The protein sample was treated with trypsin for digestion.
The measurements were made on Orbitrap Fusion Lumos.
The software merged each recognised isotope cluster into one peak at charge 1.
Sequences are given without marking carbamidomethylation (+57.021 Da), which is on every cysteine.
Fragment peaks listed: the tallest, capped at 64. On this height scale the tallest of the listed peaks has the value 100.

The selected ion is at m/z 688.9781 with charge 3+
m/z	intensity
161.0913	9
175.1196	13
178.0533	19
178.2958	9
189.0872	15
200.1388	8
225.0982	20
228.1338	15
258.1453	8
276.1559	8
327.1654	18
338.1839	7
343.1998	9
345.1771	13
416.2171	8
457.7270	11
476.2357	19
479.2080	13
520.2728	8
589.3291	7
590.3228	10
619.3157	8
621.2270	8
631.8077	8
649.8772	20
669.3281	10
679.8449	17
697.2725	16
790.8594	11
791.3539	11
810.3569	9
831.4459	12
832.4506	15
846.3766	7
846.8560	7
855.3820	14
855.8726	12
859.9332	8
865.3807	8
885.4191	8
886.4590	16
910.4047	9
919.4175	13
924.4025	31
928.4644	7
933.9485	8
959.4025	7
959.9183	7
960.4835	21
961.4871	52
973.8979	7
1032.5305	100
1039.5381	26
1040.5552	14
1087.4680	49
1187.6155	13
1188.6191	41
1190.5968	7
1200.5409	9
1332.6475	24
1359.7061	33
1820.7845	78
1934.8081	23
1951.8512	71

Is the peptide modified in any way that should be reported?
Yes, record dioxidation on W12.

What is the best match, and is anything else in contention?
LNQENEHIYNLW[+31.9898]CSGR (90%)

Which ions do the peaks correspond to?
[(175.12, "y1+ +R"), (479.21, "y4+ +CSG"), (697.27, "y5+ +W[+31.9898]"), (810.36, "y6+ +L"), (924.40, "y7+ +N"), (1087.47, "y8+ +Y"), (1200.54, "y9+ +I"), (790.86, "y12++ +NEH"), (855.38, "y13++ +E"), (919.42, "y14++ +Q"), (1951.85, "y15+ +N"), (228.13, "b2+ +LN"), (865.38, "b7+"), (846.38, "y13-H2O++"), (846.86, "y13-NH3++"), (1820.78, "y14-NH3+"), (910.40, "y14-H2O++"), (1934.81, "y15-NH3+"), (338.18, "b3-H2O+"), (200.14, "a2+"), (791.35, "y12++ isotope")]